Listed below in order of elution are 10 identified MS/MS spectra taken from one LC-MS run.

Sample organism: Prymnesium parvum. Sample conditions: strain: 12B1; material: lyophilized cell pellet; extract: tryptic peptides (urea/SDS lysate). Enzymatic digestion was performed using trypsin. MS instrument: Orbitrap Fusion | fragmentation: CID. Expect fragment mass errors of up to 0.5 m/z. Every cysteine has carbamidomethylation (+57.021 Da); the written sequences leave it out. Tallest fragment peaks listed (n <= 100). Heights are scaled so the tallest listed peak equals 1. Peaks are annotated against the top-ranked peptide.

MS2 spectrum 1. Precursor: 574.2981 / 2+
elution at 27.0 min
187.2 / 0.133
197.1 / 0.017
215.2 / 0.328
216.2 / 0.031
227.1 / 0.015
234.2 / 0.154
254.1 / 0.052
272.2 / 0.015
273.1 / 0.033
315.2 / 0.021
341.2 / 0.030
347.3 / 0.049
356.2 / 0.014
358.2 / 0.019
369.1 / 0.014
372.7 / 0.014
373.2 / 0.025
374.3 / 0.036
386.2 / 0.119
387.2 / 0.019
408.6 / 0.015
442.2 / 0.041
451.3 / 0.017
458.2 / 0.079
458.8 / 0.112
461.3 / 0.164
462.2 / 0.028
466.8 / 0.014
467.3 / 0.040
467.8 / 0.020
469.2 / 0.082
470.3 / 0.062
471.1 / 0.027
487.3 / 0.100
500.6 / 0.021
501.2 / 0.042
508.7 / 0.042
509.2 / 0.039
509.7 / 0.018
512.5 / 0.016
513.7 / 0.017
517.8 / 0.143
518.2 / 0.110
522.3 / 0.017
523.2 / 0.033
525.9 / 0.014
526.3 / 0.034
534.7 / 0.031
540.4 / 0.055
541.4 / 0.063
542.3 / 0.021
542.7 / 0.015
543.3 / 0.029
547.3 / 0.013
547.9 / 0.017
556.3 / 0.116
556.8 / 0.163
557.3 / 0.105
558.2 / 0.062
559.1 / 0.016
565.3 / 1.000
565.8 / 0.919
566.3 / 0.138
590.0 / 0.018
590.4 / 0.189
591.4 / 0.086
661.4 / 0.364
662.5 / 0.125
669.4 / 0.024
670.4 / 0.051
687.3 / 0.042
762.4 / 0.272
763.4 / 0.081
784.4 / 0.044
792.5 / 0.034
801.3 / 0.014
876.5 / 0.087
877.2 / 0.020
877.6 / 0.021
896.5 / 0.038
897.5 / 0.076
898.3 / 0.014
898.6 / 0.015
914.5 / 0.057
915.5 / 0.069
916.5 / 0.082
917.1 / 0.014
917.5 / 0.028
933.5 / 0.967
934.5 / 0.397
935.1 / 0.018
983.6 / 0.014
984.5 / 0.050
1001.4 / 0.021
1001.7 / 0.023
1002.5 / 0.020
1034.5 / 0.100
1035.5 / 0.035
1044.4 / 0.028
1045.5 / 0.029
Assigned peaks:
m/z 234.2: y2 +SK
m/z 347.3: y3 +L
m/z 461.3: y4 +N
m/z 590.4: y5 +E
m/z 661.4: y6 +A
m/z 762.4: y7 +T
m/z 876.5: y8 +N
m/z 933.5: y9 +G
m/z 467.3: y9++
m/z 1034.5: y10 +T
m/z 517.8: y10++
m/z 215.2: b2 +LT
m/z 386.2: b4 +GN
m/z 487.3: b5 +T
m/z 687.3: b7 +AE
m/z 914.5: b9 +NL
m/z 1001.4: b10 +S
m/z 915.5: y9-H2O
m/z 916.5: y9-NH3
m/z 254.1: b3-H2O
m/z 469.2: b5-H2O
m/z 540.4: b6-H2O
m/z 541.4: b6-NH3
m/z 669.4: b7-H2O
m/z 670.4: b7-NH3
m/z 784.4: b8-NH3
m/z 896.5: b9-H2O
m/z 897.5: b9-NH3
m/z 984.5: b10-NH3
m/z 187.2: a2
m/z 565.3: p-H2O++
m/z 387.2: b4 isotope
m/z 462.2: y4 isotope
m/z 542.3: b6-NH3 isotope
m/z 591.4: y5 isotope
m/z 662.5: y6 isotope
m/z 763.4: y7 isotope
m/z 934.5: y9 isotope
m/z 1035.5: y10 isotope
Suggested sequence: LTGNTAENLSK
Chance of being right: 99%
PTMs: none; Calculated mass: 1146.5881 Da; Precursor error: -5.6 ppm; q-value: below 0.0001

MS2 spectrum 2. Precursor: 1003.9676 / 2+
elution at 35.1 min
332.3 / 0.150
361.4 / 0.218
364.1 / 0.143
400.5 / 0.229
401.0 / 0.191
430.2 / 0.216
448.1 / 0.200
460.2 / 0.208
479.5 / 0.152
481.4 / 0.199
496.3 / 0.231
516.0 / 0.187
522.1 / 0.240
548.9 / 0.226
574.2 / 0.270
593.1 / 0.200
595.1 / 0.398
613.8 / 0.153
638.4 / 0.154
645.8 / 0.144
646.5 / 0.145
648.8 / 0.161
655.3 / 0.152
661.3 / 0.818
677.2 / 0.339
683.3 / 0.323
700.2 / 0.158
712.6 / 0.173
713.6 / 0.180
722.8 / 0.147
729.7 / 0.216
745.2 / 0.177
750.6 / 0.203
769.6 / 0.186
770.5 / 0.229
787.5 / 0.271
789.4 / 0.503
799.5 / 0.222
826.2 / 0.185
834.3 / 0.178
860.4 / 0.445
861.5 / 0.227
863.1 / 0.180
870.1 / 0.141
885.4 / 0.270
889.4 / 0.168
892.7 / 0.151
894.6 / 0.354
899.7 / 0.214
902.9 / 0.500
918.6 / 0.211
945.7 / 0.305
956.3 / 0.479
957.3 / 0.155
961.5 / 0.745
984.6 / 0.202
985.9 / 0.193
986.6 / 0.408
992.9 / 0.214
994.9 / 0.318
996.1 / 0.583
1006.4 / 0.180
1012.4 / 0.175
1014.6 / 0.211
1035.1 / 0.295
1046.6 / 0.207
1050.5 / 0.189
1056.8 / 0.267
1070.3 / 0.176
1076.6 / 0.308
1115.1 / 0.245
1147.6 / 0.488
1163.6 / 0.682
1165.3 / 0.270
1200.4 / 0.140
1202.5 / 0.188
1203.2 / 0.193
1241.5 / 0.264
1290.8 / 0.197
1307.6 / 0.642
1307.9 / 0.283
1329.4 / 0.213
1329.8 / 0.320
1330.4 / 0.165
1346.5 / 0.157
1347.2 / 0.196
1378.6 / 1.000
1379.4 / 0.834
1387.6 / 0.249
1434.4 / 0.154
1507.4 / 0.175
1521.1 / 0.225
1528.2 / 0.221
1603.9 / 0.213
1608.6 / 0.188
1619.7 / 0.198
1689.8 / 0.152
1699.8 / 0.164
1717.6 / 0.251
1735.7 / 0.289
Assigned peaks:
m/z 574.2: y5
m/z 661.3: y6 +S
m/z 789.4: y7 +Q
m/z 860.4: y8 +A
m/z 961.5: y9 +T
m/z 1076.6: y10 +D
m/z 1163.6: y11 +S
m/z 1307.6: y13 +SG
m/z 1378.6: y14 +A
m/z 1619.7: y16 +QL
m/z 902.9: y18++ +AN
m/z 787.5: b8
m/z 1046.6: b11 +GSD
m/z 1147.6: b12 +T
m/z 1346.5: b14 +AQ
m/z 1735.7: b18
m/z 683.3: b7-NH3
m/z 994.9: p-H2O++
m/z 861.5: y8 isotope
m/z 1379.4: y14 isotope
Suggested sequence: TTANQLASGSDTAQSSSQPR
Chance of being right: 99%
PTMs: none; Calculated mass: 2005.9301 Da; Precursor error: -4.7 ppm; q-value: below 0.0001

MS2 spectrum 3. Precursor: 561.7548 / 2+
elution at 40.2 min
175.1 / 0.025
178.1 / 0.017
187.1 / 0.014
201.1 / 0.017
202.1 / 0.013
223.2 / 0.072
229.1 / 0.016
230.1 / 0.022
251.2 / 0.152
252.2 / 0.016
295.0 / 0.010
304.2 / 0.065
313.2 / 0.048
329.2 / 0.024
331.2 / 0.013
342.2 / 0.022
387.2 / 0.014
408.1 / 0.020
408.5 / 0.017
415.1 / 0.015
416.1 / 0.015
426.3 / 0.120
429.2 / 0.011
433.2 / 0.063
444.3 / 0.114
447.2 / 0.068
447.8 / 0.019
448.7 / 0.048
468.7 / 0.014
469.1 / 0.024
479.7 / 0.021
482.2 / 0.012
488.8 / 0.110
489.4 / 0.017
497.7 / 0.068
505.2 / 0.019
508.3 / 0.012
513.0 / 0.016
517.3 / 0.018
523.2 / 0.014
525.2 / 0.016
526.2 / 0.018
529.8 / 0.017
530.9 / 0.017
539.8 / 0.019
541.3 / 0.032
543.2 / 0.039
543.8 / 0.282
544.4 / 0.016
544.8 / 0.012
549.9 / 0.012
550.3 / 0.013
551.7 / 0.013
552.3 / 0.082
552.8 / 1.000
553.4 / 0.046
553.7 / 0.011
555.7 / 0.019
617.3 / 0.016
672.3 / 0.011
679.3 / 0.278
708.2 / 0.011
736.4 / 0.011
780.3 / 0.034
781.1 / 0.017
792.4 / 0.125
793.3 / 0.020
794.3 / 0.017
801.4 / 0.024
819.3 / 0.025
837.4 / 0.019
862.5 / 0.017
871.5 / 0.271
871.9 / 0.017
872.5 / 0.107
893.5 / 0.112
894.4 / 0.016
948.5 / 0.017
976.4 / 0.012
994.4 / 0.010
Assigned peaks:
m/z 175.1: y1 +R
m/z 304.2: y2 +E
m/z 433.2: y3 +E
m/z 679.3: y5 +DM
m/z 792.4: y6 +L
m/z 893.5: y7 +T
m/z 447.2: y7++
m/z 497.7: y8++ +T
m/z 230.1: b3 +AGT
m/z 444.3: b5 +TL
m/z 819.3: b8 +DME
m/z 488.8: y8-H2O++
m/z 313.2: b4-H2O
m/z 426.3: b5-H2O
m/z 541.3: b6-H2O
m/z 801.4: b8-H2O
m/z 552.8: p-H2O++
m/z 793.3: y6 isotope
m/z 894.4: y7 isotope
Suggested sequence: AGTTLDMEER
Chance of being right: 99%
PTMs: none; Calculated mass: 1121.5023 Da; Precursor error: -6.4 ppm; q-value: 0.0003

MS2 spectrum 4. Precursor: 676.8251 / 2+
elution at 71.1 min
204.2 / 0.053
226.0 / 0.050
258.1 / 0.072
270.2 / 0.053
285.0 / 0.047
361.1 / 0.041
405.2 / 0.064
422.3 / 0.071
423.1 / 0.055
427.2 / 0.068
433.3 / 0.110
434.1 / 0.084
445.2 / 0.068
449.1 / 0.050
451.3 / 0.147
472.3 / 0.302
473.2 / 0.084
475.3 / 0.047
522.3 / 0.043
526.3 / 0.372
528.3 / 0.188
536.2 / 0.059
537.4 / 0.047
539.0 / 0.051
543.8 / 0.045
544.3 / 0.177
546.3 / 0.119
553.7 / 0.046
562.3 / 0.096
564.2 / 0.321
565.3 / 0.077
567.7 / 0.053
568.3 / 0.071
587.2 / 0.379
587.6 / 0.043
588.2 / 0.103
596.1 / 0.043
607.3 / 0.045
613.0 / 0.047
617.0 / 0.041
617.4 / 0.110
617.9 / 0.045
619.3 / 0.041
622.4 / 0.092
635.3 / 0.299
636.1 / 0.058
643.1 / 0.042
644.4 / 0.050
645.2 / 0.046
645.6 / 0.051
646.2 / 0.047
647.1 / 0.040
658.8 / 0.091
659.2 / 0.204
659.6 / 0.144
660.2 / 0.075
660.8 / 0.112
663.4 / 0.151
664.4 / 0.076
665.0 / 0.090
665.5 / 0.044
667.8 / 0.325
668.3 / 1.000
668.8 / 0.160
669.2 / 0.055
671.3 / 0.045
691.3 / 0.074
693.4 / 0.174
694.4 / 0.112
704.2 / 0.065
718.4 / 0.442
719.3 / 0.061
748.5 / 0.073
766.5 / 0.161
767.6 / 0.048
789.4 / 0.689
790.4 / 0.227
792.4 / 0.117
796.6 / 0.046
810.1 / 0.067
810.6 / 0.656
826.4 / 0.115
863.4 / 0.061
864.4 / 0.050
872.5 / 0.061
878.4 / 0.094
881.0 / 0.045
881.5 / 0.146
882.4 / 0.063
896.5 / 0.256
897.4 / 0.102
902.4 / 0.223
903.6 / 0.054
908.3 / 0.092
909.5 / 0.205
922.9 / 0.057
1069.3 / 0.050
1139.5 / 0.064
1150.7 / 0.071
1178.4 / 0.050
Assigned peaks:
m/z 472.3: y4
m/z 587.2: y5 +D
m/z 718.4: y6 +M
m/z 789.4: y7 +A
m/z 902.4: y8 +I
m/z 451.3: b4
m/z 564.2: b5 +I
m/z 635.3: b6 +A
m/z 766.5: b7 +M
m/z 881.5: b8 +D
m/z 270.2: b3-H2O
m/z 433.3: b4-H2O
m/z 546.3: b5-H2O
m/z 617.4: b6-H2O
m/z 748.5: b7-H2O
m/z 863.4: b8-H2O
m/z 536.2: a5
m/z 667.8: p-H2O++
m/z 473.2: y4 isotope
m/z 565.3: b5 isotope
m/z 636.1: b6 isotope
m/z 719.3: y6 isotope
m/z 767.6: b7 isotope
m/z 790.4: y7 isotope
m/z 882.4: b8 isotope
m/z 903.6: y8 isotope
Suggested sequence: LSSYIAMDPAER
Chance of being right: 99%
PTMs: none; Calculated mass: 1351.6442 Da; Precursor error: -6.3 ppm; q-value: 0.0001

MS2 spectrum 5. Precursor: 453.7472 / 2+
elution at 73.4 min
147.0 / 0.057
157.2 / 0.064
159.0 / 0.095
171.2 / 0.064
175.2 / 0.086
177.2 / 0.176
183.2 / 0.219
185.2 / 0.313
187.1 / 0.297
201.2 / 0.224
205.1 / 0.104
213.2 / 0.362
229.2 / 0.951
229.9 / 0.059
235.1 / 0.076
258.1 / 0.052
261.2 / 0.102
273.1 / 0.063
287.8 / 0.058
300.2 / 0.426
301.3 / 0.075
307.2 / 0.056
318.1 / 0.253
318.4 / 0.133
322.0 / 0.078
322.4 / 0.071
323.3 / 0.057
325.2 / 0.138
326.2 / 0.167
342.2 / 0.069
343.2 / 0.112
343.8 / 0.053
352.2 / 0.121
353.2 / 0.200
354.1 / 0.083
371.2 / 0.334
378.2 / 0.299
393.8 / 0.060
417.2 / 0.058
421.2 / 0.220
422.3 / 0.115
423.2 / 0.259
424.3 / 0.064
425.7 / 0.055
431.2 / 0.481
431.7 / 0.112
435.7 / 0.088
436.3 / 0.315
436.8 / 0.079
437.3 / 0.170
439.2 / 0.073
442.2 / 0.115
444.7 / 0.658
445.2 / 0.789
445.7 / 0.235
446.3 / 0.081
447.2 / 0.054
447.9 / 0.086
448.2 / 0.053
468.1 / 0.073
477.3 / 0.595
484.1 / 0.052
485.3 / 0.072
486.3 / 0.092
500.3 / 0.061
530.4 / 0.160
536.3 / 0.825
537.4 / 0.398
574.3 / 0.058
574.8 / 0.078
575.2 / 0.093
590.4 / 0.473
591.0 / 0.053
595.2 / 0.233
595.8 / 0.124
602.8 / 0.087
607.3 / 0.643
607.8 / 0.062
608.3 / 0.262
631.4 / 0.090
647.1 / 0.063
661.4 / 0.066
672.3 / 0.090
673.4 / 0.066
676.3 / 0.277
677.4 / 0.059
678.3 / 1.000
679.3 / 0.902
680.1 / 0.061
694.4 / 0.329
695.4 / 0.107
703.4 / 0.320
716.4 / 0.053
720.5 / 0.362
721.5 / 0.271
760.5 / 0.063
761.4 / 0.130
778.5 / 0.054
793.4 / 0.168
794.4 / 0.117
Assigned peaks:
m/z 147.0: y1 +K
m/z 423.2: y3 +FE
m/z 536.3: y4 +L
m/z 607.3: y5 +A
m/z 720.5: y6 +L
m/z 187.1: b2 +AD
m/z 300.2: b3 +L
m/z 371.2: b4 +A
m/z 631.4: b6 +LF
m/z 760.5: b7 +E
m/z 258.1: y2-H2O
m/z 353.2: b4-H2O
m/z 444.7: p-H2O++
m/z 424.3: y3 isotope
m/z 537.4: y4 isotope
Suggested sequence: ADLALFEK
Chance of being right: 99%
PTMs: none; Calculated mass: 905.4858 Da; Precursor error: -6.6 ppm; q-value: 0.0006

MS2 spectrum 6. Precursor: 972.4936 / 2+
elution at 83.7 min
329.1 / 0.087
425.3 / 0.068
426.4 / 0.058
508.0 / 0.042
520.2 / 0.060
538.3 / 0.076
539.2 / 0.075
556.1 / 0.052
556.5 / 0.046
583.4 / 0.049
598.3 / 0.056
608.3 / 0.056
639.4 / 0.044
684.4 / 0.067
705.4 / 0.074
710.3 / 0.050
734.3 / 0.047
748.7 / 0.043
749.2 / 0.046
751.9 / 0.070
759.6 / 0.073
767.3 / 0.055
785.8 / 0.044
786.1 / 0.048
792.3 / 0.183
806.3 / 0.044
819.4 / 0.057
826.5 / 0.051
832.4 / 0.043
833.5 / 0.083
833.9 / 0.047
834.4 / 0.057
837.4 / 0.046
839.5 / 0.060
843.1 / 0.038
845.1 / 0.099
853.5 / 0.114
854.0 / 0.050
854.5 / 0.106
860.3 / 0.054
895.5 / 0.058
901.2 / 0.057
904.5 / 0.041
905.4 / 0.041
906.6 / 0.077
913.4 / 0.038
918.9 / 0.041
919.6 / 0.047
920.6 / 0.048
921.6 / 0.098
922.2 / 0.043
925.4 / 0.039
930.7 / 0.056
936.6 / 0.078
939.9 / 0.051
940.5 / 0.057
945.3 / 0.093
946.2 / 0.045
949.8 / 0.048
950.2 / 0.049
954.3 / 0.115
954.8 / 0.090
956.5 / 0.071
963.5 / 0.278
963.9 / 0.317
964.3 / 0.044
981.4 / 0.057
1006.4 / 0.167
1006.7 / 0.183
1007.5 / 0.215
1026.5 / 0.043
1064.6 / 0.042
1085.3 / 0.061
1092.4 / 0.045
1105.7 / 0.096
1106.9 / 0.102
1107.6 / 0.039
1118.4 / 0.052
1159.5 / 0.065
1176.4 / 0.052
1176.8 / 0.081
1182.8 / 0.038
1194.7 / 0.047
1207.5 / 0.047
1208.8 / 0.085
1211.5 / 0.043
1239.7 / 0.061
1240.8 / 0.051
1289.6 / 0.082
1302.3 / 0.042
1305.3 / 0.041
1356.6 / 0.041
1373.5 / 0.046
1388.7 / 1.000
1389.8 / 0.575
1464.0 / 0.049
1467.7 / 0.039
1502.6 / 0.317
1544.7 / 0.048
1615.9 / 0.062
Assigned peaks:
m/z 705.4: y6
m/z 792.3: y7 +S
m/z 1006.7: y9 +TL
m/z 1105.7: y10 +V
m/z 1176.8: y11 +A
m/z 1388.7: y13 +PD
m/z 1502.6: y14 +N
m/z 1615.9: y15 +L
m/z 329.1: b3 +QSI
m/z 839.5: b8
m/z 1239.7: b12
m/z 425.3: b4-NH3
m/z 538.3: b5-H2O
m/z 920.6: b9-H2O
m/z 921.6: b9-NH3
m/z 963.9: p-H2O++
m/z 1240.8: b12 isotope
m/z 1389.8: y13 isotope
Suggested sequence: QSILNPDAVTLSSEQVDK
Chance of being right: 99%
PTMs: none; Calculated mass: 1942.9848 Da; Precursor error: -6.2 ppm; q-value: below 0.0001

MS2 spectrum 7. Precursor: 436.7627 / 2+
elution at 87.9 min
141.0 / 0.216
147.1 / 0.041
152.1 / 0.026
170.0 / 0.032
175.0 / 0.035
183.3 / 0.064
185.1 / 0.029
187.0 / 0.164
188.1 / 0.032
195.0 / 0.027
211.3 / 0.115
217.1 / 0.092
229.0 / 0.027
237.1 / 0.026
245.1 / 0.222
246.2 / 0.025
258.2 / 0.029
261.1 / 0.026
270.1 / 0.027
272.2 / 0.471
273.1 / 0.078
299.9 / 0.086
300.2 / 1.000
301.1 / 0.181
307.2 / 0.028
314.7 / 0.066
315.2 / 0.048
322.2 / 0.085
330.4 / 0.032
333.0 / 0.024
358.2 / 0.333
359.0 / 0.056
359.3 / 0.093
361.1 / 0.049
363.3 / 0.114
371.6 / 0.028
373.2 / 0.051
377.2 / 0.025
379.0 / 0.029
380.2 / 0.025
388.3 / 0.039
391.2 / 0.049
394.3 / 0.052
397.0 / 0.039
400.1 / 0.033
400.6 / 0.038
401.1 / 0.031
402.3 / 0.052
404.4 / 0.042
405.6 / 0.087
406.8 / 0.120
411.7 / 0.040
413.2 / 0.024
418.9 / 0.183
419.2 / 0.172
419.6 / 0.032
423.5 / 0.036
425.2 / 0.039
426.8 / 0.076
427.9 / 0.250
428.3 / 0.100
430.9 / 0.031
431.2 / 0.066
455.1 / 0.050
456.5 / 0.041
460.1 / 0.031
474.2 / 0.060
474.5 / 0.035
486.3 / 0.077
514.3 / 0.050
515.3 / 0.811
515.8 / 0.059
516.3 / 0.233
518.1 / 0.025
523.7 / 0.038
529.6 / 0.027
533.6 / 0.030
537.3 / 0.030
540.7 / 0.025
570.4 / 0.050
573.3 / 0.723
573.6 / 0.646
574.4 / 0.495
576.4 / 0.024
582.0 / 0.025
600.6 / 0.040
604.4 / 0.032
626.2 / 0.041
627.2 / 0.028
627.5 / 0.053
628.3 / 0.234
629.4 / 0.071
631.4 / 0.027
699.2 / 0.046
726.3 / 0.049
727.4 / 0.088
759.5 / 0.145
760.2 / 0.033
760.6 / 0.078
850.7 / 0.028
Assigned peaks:
m/z 147.1: y1 +K
m/z 359.3: y3 +LV
m/z 573.3: y5 +VD
m/z 759.5: y6 +W
m/z 300.2: b2 +LW
m/z 514.3: b4 +VD
m/z 272.2: a2
m/z 427.9: p-H2O++
Suggested sequence: LWVDLVK
Chance of being right: 95%
PTMs: none; Calculated mass: 871.5167 Da; Precursor error: -6.7 ppm; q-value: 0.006

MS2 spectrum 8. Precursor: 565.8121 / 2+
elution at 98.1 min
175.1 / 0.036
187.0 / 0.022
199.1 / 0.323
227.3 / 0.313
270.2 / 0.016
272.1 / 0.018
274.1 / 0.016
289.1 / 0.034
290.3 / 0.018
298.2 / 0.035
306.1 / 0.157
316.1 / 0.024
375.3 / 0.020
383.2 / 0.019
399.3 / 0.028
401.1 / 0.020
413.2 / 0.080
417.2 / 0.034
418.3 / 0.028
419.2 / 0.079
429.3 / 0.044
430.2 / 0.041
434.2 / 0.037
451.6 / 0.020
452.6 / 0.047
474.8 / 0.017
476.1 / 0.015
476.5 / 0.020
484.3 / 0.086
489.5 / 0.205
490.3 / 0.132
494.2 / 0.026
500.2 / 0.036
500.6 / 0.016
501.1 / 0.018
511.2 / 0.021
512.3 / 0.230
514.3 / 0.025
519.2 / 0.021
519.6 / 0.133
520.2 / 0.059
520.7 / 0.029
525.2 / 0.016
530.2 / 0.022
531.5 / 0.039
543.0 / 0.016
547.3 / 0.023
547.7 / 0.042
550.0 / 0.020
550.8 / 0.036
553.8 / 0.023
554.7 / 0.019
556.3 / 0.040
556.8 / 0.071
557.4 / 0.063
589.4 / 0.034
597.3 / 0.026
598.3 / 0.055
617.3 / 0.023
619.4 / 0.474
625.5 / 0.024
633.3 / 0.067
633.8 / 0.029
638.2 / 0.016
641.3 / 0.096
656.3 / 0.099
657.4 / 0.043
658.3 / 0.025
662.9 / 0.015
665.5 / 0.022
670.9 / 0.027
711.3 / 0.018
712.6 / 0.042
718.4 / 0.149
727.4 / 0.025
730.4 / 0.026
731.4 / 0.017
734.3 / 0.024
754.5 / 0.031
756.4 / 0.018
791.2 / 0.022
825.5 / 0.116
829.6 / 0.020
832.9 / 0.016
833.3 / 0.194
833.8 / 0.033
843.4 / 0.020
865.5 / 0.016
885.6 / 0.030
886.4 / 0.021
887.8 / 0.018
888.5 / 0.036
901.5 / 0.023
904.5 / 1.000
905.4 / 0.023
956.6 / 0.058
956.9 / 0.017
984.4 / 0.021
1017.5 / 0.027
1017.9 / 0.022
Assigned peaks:
m/z 175.1: y1 +R
m/z 306.1: y2 +M
m/z 419.2: y3 +L
m/z 490.3: y4 +A
m/z 619.4: y5 +E
m/z 718.4: y6 +V
m/z 833.3: y7 +D
m/z 904.5: y8 +A
m/z 1017.5: y9 +L
m/z 227.3: b2 +LL
m/z 298.2: b3 +A
m/z 413.2: b4 +D
m/z 512.3: b5 +V
m/z 641.3: b6 +E
m/z 825.5: b8 +AL
m/z 956.6: b9 +M
m/z 289.1: y2-NH3
m/z 199.1: a2
m/z 484.3: a5
m/z 905.4: y8 isotope
Suggested sequence: LLADVEALMR
Chance of being right: 99%
PTMs: none; Calculated mass: 1129.6165 Da; Precursor error: -6.1 ppm; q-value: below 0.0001

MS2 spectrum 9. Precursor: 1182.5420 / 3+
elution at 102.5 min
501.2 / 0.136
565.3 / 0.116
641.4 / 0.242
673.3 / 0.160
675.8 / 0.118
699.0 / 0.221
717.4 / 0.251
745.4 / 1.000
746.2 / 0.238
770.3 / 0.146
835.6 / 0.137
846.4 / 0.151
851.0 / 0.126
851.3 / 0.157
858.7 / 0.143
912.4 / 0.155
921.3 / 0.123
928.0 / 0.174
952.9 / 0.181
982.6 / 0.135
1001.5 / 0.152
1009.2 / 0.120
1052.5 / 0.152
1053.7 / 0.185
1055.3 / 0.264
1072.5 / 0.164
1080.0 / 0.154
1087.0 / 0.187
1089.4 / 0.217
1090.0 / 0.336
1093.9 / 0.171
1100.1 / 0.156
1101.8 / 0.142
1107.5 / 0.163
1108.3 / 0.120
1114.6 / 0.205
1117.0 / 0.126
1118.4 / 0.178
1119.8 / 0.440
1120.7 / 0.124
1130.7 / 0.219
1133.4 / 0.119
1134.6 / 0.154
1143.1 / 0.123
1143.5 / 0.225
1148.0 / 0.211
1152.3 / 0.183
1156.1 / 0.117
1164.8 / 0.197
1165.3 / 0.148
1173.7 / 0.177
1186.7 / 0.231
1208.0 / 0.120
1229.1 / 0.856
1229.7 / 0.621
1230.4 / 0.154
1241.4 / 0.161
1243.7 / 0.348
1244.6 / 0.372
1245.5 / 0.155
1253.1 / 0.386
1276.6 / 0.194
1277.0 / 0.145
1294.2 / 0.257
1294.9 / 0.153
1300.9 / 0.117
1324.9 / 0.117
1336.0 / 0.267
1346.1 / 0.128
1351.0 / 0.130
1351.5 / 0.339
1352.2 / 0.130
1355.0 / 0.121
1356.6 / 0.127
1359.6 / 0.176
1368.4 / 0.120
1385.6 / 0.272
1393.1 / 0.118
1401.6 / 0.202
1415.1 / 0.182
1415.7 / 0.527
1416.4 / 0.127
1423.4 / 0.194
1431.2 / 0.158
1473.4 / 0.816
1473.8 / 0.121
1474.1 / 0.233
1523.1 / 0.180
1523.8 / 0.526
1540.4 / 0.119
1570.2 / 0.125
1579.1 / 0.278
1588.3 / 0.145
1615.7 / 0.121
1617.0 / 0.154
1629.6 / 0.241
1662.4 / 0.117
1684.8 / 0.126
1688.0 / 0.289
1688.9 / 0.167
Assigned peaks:
m/z 745.4: y6
m/z 1186.7: y10
m/z 1243.7: y11 +G
m/z 1688.0: y15
m/z 1351.5: y24++
m/z 717.4: b7
m/z 1152.3: b22++
m/z 1072.5: b11-NH3
m/z 1229.1: b24++ or y22++
m/z 746.2: y6 isotope
m/z 1688.9: y15 isotope
Suggested sequence: TAAEQTDGADEPTTYVHAPFSLGPCALPAECLR
Chance of being right: 90%
PTMs: only the fixed ones; Calculated mass: 3544.6239 Da; Precursor error: -5.6 ppm; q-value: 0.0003

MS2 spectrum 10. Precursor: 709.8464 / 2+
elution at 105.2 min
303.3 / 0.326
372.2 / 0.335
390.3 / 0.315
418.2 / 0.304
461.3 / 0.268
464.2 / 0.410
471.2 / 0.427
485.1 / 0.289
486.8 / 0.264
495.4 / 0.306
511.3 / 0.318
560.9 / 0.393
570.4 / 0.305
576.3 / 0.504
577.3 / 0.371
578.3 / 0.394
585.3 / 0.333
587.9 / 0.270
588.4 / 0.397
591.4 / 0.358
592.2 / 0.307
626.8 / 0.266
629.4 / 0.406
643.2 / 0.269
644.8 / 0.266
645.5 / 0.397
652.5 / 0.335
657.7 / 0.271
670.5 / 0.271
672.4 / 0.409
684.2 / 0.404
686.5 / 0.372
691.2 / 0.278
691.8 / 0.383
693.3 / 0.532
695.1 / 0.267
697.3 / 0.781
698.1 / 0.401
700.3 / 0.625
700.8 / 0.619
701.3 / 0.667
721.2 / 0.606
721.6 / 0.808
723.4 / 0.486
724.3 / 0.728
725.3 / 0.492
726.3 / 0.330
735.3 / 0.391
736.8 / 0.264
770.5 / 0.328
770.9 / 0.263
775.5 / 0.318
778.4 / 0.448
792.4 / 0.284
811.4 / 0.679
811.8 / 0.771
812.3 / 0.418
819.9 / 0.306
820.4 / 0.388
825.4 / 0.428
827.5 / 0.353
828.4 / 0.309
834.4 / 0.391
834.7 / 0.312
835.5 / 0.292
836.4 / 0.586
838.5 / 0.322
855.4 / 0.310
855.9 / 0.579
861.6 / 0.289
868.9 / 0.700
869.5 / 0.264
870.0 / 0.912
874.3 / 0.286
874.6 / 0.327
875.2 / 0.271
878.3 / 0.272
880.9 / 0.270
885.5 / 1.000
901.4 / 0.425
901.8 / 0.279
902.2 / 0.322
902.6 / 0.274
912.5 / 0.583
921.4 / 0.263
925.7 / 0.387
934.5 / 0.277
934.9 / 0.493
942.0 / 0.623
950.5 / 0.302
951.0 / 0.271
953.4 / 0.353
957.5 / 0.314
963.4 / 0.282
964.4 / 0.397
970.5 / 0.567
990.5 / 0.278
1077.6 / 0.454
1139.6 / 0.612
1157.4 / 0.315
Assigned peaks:
m/z 464.2: y4
m/z 721.6: y6 +EQ
m/z 834.4: y7 +L
m/z 963.4: y8 +E
m/z 1077.6: y9 +N
m/z 585.3: b5
m/z 827.5: b7 +LE
m/z 670.5: a6
m/z 701.3: p-H2O++
Suggested sequence: IDLNELEQAMSR
Chance of being right: 90%
PTMs: none; Calculated mass: 1417.6871 Da; Precursor error: -6.3 ppm; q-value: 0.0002